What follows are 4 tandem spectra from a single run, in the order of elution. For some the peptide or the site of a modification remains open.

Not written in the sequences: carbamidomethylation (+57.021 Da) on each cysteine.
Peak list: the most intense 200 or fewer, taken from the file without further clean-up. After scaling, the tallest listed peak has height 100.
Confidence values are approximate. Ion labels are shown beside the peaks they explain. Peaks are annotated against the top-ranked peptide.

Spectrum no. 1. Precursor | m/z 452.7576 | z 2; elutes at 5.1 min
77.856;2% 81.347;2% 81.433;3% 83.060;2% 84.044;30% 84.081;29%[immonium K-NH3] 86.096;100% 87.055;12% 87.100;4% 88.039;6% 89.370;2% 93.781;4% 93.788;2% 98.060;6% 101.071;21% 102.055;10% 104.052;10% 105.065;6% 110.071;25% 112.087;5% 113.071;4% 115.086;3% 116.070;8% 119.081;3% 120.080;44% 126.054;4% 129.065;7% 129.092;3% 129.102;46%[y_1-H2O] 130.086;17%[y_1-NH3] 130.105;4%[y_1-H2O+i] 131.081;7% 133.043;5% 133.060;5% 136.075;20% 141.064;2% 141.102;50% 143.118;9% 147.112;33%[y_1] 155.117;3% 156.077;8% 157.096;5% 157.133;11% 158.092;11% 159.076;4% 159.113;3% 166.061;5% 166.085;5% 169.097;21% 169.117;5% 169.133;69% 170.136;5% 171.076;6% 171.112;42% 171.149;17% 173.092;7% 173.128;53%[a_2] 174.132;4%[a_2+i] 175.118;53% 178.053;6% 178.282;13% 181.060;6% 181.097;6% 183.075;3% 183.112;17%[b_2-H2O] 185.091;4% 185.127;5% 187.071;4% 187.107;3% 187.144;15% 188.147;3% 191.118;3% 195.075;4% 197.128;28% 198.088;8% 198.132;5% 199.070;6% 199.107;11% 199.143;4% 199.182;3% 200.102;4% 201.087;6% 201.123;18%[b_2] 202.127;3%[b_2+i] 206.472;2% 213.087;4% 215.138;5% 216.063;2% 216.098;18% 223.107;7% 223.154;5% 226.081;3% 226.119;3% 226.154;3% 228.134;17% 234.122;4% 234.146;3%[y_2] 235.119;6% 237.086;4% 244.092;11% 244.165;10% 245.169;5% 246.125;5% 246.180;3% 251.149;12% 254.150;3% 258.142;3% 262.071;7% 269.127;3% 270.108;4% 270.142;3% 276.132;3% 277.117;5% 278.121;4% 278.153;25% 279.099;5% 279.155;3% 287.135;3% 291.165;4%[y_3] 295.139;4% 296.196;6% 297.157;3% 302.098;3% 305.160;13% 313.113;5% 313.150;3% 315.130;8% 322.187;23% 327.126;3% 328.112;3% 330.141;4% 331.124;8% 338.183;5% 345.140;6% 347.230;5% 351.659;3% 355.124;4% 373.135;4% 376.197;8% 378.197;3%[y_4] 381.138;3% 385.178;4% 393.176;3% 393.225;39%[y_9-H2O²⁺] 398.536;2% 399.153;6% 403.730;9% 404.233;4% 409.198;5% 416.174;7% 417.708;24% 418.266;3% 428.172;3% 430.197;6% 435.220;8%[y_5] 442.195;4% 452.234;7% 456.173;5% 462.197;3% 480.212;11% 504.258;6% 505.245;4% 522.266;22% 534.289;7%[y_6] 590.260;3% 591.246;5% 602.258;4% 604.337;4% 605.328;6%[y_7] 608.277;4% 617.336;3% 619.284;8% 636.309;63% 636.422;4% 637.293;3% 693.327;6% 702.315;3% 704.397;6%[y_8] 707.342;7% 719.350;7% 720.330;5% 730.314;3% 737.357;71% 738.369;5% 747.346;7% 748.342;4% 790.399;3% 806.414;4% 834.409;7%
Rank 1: TVVAVGSGSK (0.85)
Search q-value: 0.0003
Precursor neutral mass: 903.501 Da
Residues whose order the peaks leave open: T1-V2

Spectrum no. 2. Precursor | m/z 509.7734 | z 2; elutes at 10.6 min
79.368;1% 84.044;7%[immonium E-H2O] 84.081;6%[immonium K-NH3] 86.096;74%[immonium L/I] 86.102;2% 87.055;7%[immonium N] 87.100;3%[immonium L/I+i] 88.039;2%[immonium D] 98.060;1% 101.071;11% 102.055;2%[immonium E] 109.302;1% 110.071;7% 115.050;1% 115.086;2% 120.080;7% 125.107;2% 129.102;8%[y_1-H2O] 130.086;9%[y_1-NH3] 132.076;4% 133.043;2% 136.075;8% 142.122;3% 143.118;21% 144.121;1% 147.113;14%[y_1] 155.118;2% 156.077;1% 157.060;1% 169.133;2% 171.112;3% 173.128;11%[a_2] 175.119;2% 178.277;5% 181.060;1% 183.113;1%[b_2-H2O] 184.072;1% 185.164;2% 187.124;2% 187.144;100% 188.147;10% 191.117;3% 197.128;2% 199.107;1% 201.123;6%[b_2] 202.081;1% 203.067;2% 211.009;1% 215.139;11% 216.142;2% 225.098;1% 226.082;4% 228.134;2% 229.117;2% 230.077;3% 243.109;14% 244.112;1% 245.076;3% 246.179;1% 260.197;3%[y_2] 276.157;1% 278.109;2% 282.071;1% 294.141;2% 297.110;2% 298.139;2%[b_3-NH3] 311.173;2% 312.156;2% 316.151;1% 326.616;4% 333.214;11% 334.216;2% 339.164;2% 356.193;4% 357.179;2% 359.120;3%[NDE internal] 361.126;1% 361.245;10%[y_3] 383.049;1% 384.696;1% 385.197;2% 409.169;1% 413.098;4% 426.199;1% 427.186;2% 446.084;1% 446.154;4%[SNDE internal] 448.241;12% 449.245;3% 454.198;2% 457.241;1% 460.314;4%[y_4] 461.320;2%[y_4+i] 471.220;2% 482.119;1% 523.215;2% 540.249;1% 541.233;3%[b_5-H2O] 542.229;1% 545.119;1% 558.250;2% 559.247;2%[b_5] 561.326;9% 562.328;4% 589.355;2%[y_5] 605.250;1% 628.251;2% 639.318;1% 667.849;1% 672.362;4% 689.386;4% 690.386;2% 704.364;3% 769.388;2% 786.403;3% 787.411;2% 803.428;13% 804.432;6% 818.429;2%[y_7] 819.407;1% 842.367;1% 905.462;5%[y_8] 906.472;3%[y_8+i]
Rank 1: LSNDEVTIK (0.95)
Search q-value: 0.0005
Precursor neutral mass: 1017.532 Da
Residues whose order the peaks leave open: N3-D4

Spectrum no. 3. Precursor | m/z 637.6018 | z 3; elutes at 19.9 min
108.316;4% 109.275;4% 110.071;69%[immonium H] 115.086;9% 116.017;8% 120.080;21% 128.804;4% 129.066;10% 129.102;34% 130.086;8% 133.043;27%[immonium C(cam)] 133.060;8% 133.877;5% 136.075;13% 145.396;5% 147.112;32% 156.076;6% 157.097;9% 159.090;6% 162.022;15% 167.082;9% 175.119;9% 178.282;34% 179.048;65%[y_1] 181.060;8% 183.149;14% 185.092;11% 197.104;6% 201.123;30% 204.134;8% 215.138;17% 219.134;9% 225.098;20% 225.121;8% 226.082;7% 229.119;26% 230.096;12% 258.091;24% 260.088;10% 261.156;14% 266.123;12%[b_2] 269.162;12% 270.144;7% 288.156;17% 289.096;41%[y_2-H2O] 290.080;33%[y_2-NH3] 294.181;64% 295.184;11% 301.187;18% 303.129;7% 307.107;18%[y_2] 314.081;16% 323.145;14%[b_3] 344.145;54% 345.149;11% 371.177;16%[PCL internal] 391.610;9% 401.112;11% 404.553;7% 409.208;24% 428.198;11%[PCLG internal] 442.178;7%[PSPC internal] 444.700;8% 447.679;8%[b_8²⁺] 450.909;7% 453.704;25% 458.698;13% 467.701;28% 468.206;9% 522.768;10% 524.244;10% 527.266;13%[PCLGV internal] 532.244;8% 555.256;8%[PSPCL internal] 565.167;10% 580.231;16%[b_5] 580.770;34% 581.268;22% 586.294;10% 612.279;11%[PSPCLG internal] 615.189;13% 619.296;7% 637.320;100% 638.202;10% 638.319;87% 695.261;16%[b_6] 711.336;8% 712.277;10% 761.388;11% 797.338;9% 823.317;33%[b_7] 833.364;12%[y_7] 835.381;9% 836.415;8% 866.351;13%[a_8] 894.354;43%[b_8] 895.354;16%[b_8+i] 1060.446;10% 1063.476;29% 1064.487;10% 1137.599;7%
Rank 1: HQGPCDQAPSPCLGVQC (0.99)
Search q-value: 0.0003
Precursor neutral mass: 1909.784 Da
Residues whose order the peaks leave open: H1-Q2, P4-C5, P9-S10, P11-V15

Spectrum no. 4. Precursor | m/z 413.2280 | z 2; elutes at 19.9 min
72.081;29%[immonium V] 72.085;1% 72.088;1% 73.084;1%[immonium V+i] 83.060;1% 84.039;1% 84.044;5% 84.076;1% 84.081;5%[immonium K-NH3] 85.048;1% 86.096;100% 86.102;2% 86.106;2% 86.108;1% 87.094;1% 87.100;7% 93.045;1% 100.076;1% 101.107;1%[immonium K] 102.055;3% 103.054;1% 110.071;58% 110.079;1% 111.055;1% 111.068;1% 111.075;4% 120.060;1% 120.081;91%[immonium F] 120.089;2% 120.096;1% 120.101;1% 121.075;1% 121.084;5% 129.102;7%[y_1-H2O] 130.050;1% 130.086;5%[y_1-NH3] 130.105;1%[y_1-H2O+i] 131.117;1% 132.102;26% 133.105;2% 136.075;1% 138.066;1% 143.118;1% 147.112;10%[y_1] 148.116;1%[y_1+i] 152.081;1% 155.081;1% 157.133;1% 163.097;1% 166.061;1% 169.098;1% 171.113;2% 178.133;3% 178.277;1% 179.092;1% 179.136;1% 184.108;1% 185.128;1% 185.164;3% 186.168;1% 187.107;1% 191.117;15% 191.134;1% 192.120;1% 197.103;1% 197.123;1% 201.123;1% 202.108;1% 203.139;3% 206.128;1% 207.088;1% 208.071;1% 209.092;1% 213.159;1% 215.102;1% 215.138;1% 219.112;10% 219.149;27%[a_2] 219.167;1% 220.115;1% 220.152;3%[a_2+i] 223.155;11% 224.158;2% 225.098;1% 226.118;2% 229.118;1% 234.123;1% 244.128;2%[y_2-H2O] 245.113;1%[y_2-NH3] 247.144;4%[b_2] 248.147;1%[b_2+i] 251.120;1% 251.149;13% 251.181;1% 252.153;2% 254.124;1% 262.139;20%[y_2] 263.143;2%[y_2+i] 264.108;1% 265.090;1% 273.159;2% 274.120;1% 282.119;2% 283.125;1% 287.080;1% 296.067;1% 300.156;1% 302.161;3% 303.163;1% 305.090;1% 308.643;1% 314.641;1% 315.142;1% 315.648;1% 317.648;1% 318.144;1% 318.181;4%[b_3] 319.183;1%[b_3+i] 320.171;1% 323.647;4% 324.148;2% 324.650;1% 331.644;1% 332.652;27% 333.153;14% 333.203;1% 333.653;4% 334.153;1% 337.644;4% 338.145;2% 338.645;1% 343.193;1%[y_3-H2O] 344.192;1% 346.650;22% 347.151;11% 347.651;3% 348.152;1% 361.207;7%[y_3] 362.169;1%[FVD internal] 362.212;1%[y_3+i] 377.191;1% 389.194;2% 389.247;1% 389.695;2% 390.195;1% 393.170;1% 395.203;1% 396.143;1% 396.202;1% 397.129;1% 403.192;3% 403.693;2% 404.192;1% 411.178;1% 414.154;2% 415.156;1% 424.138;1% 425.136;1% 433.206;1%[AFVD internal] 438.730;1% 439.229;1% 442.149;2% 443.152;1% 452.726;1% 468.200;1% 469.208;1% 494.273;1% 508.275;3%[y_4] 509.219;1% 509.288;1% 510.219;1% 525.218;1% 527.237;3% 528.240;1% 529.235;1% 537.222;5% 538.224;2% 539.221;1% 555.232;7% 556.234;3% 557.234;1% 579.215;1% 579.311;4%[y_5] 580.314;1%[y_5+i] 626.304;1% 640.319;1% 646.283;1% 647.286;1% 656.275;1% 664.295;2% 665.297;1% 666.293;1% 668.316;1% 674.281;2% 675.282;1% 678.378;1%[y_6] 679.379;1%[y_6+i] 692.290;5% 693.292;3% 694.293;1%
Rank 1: FVAFVDK (0.80)
Precursor neutral mass: 824.441 Da

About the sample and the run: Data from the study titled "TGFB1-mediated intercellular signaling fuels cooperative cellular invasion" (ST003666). Species of origin: Homo sapiens. Conditioned media from leader and follower cultures; label-free LC-MS/MS proteomics on Orbitrap Fusion Lumos, searched against human UniProtKB/Swiss-Prot. Sample conditions: material: conditioned medium; strain: follower subpopulation. Proteolytic enzyme: trypsin. How were the spectra acquired? On Thermo Orbitrap Fusion Lumos Tribrid, using HCD.